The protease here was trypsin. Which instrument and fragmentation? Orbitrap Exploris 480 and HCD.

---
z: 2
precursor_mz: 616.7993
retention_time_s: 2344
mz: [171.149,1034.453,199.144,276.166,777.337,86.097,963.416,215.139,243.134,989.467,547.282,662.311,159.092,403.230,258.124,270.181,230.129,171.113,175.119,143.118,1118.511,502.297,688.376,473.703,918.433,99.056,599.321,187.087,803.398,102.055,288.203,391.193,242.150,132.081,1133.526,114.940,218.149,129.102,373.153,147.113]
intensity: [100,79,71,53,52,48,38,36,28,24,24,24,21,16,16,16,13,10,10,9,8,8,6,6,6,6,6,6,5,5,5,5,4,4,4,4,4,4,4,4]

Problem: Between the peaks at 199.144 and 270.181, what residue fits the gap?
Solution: The peaks are 71.037 apart, matching alanine (A) with residue mass 71.037.

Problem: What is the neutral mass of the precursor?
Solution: Multiplying (m/z − 1.00728) by 2 gives a neutral mass of 1231.584 Da.

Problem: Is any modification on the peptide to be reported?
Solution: Modifications to report: none.

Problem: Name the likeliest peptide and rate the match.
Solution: VVAWDDGVDTR
Conf.: 99%

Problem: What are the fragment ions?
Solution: 175.119 = y1; 276.166 = y2; 391.193 = y3; 547.282 = y5; 662.311 = y6; 777.337 = y7; 963.416 = y8; 1034.453 = y9; 1133.526 = y10; 199.144 = b2; 270.181 = b3; 473.703 = y8-NH3++; 171.149 = a2; 143.118 = int(VA-CO); 171.113 = int(VA); 230.129 = int(AW-CO); 258.124 = int(AW); 373.153 = int(AWD); 159.092 = imm(W)
Further peaks fit a co-eluting peptide: IEADDWVGQAK, 2+, precursor 616.30. Ions: 147.113 = y1; 218.149 = y2; 243.134 = b2; 403.230 = y4; 502.297 = y5; 688.376 = y6; 918.433 = y8; 989.467 = y9; 1118.511 = y10